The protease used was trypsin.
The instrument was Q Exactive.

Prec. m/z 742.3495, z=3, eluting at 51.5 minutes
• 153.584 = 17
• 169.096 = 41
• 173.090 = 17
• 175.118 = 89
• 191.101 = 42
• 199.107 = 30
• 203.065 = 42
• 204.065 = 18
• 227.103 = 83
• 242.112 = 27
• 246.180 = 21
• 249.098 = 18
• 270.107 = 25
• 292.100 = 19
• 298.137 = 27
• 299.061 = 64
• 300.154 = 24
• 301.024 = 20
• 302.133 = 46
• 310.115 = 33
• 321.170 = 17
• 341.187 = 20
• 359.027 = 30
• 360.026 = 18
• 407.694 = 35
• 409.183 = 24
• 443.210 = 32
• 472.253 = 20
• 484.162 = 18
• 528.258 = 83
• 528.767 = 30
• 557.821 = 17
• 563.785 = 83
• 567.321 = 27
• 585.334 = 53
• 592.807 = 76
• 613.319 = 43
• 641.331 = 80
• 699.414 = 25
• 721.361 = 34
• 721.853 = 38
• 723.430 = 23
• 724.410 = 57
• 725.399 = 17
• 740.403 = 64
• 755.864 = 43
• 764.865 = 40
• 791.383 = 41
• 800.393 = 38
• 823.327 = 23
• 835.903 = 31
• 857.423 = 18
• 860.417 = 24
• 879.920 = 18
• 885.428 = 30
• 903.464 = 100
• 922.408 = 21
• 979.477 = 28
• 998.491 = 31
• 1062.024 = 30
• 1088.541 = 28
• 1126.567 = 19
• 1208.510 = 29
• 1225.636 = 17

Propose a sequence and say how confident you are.
YIERDHALGAVTDSAAYGGSTA, probability 99%

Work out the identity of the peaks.
y2 at 191.101; b6++ at 407.694; b7 at 885.428; b7++ at 443.210; b8 at 998.491; b9++ at 528.258; b10 at 1126.567; b10++ at 563.785; b11 at 1225.636; b11++ at 613.319; b13++ at 721.361; b14++ at 764.865; b15++ at 800.393; b16++ at 835.903; y2-H2O at 173.090; b14-H2O++ at 755.864; b15-H2O++ at 791.383; a7 at 857.423

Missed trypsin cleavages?
Missed cleavages: 1; C-terminal to R4.

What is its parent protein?
PilZ domain-containing protein (NITMOv2_3916, A0A0K2GI58), residues 118 to 139.

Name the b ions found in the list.
b6, b7, b8, b9, b10, b11, b13, b14, b15 and b16.

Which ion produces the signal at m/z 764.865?
The ion at m/z 764.865 is b14++, corresponding to the first 14 residues (YIERDHALGAVTDS), charge 2+.